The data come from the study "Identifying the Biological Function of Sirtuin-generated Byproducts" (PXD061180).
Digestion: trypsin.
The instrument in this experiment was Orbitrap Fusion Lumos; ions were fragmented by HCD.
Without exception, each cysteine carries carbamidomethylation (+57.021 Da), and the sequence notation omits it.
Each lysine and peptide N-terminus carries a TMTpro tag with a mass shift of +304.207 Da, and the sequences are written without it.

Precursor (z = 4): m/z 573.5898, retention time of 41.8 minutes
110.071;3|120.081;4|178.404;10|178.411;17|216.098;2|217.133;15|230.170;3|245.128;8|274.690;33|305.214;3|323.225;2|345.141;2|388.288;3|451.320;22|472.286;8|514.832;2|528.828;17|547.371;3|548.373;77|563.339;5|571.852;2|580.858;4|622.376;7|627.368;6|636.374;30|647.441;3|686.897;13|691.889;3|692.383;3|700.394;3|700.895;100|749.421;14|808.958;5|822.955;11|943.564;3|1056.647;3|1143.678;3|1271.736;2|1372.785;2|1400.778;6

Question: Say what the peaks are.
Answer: imm F at 120.081 | internal NT at 216.098 | internal PF-CO at 217.133 | internal PF at 245.128 | y2(2+) at 274.690 | intact tag at 305.214 | internal SQE at 345.141 | y1 at 451.320 | b6(2+) at 472.286 | b7(2+) at 528.828 | y2 at 548.373 | b8-H2O(2+) at 563.339 | b9-H2O(2+) at 627.368 | b9(2+) at 636.374 | y3 at 647.441 | b10-H2O(2+) at 691.889 | b10-NH3(2+) at 692.383 | b10(2+) at 700.895 | b11(2+) at 749.421 | b12(2+) at 822.955 | b6 at 943.564 | b7 at 1056.647 | b8 at 1143.678 | b9 at 1271.736 | a10 at 1372.785 | b10 at 1400.778

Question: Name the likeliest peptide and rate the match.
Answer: ARPNTVISQEPFVPK
Probability: 99%

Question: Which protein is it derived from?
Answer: Targeting protein for Xklp2 (TPX2, Q9ULW0), residues 627 to 641.

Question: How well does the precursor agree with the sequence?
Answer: Using the theoretical m/z of 573.5896, one obtains an error of +0.3 ppm.

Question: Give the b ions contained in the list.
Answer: b6, b7, b8, b9, b10, b11 and b12.

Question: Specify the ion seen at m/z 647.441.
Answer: mz=647.441; ion=y3; description=the last 3 residues (VPK), charge 1+